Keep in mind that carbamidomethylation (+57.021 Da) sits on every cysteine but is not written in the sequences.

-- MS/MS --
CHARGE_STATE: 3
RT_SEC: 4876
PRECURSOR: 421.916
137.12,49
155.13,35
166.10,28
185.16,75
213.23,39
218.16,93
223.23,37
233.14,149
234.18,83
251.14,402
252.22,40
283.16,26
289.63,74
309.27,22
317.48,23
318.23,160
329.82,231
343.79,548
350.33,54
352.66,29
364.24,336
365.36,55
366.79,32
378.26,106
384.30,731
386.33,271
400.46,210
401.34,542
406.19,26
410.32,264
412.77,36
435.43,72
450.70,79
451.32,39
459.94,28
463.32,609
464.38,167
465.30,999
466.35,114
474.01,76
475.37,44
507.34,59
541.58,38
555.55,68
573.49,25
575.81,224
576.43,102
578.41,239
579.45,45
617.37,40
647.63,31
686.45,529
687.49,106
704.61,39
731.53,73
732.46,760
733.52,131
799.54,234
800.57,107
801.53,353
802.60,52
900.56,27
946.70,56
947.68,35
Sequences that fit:
* K[+8.0142]LK[+8.0142]NWLM[+15.9949]YK[+8.0142], toss-up, 45%
* K[+8.0142]LK[+8.0142]NWM[+15.9949]LYK[+8.0142], long shot, 25%
The peaks leave doubt about the order of one residue pair.
Explained peaks for the first candidate: y1-H2O (137.12), y1 (155.13), y3^2 or b2-NH3 (233.14), b4^2 (251.14), y4^2 (289.63), y2 (318.23), b5^2 (343.79), b3 (386.33), b6^2 (400.46), y3 (465.30), y3 isotope (466.35), b7^2 (474.01), y4 (578.41), y4 isotope (579.45), b5 (686.45), b5 isotope (687.49), b6 (799.54), b6 isotope (800.57), b7 (946.70), b7 isotope (947.68)

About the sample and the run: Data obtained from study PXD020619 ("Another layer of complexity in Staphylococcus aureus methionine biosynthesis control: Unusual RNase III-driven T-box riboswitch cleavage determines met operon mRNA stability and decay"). Sampled organism(s): Staphylococcus aureus subsp. aureus str. Newman. Protease for the digest: trypsin. Ion dissociation was performed by CID. MS2 resolution: low (0.5 m/z tolerance).